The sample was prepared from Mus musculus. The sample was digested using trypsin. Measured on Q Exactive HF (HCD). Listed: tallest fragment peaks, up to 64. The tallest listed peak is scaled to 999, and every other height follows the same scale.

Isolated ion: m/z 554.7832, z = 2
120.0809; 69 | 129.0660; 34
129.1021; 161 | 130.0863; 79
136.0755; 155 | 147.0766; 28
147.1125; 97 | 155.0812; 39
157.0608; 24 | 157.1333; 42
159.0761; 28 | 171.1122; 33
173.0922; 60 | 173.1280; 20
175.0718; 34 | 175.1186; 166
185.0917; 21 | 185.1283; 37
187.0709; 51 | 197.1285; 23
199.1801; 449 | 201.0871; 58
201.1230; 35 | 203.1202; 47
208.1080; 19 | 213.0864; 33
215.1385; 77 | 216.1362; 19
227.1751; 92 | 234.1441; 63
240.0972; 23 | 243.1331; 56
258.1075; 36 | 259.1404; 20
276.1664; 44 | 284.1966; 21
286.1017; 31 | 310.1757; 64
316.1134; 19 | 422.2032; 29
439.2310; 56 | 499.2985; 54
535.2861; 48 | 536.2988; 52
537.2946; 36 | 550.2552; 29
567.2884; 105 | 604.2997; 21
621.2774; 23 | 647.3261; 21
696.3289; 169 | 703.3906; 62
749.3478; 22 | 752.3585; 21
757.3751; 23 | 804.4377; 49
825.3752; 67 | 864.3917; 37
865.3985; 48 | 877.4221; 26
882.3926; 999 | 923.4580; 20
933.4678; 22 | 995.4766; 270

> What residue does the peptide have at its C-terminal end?
The residue is arginine (R).

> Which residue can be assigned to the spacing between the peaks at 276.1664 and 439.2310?
The gap comes to 163.0646. The residue that fits is tyrosine (Y), residue mass 163.0633.

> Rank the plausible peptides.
{"ILGEEQYTR": 0.99}

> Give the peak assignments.
immonium Y at 136.0755, int. GE-CO at 159.0761, int. LG at 171.1122, y1 at 175.1186, int. GE at 187.0709, a2 at 199.1801, b2 at 227.1751, int. EQ-H2O at 240.0972, int. EQ at 258.1075, y2-NH3 at 259.1404, y2 at 276.1664, b3 at 284.1966, int. GEE at 316.1134, y3-NH3 at 422.2032, y3 at 439.2310, y4 at 567.2884, y5 at 696.3289, y6 at 825.3752, y7-H2O at 864.3917, y7 at 882.3926, y8 at 995.4766

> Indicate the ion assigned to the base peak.
At m/z 882.3926: y7, corresponding to the last 7 residues (GEEQYTR), charge 1+.

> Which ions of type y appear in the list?
y1, y2, y3, y4, y5, y6, y7 and y8.

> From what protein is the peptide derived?
E3 ubiquitin-protein ligase parkin (Prkn, Q9WVS6), residues 305 to 313.